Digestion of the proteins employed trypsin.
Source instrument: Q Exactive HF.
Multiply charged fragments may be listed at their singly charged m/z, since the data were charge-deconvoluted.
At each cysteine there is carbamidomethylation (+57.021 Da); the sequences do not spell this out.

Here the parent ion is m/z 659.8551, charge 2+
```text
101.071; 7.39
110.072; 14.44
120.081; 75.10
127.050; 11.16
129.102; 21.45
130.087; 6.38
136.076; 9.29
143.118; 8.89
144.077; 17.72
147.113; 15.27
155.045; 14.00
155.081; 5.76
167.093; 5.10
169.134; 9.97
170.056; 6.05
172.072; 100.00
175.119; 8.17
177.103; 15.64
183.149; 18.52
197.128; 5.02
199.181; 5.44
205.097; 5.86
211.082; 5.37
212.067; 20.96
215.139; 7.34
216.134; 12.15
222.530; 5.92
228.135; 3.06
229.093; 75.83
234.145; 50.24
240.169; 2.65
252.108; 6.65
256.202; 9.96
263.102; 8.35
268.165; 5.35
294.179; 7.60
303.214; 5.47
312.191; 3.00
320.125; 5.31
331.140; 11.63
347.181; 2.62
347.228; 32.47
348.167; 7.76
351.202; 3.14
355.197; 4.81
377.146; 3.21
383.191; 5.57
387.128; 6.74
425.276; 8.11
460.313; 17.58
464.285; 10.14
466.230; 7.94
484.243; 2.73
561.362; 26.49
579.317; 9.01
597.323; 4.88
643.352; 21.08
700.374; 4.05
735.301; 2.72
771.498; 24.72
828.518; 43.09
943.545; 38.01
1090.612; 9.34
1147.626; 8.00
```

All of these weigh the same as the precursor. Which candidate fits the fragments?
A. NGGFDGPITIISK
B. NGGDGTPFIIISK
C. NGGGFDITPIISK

Best fit: A

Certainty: 0.99
Identified fragments:
m/z 172.072: b2+
m/z 229.093: b3+
m/z 120.081: imm. F
m/z 234.145: y2+
m/z 828.518: y8+
m/z 943.545: y9+
m/z 347.228: y3+
m/z 561.362: y5+
m/z 771.498: y7+
m/z 129.102: y1-H2O+
m/z 212.067: b3-NH3+
m/z 144.077: a2+
m/z 460.313: y4+
m/z 177.103: int. GF-CO
m/z 147.113: y1+
m/z 155.045: b2-NH3+
m/z 216.134: y2-H2O+
m/z 1090.612: y10+
m/z 263.102: int. FD
m/z 425.276: int. PITI
m/z 1147.626: y11+
m/z 294.179: int. PIT-H2O
m/z 215.139: int. IT
m/z 130.087: y1-NH3+
m/z 205.097: int. GF
m/z 155.081: int. GP
m/z 383.191: int. DGPI
m/z 211.082: b3-H2O+
m/z 268.165: int. GPI
m/z 320.125: int. GFD
m/z 197.128: int. IT-H2O
m/z 377.146: int. GGFD
m/z 312.191: int. PIT